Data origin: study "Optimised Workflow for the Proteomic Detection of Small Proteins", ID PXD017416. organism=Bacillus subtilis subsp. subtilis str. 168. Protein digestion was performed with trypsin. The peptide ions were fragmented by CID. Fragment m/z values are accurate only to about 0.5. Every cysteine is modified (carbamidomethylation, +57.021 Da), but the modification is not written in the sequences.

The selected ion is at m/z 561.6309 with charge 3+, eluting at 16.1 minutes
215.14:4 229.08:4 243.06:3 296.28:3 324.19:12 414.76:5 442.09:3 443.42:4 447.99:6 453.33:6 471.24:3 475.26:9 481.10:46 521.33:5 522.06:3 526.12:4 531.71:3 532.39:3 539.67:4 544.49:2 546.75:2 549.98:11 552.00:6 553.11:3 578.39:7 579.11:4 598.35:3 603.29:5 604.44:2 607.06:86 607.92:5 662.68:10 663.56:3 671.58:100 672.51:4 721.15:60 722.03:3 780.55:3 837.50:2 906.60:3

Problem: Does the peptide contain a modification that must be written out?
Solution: No, none.

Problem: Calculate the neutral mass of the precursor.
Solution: Result 1681.871 Da; calc: (m/z − 1.00728) × 3.

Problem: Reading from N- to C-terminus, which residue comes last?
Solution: Residue: lysine (K).

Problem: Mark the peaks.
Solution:
mz,ion
671.58,y13^2
607.06,y12^2
721.15,y14^2
481.10,y14^3
324.19,b3-18
662.68,y13-18^2 or y13-17^2
475.26,y14-18^3 or y14-17^3
578.39,y11^2
453.33,b4-18
521.33,y10^2
414.76,y8^2
215.14,a2
471.24,b4
243.06,b2
532.39,y5

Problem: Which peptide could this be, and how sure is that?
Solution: EIVEGNRGPQAANVTK - very high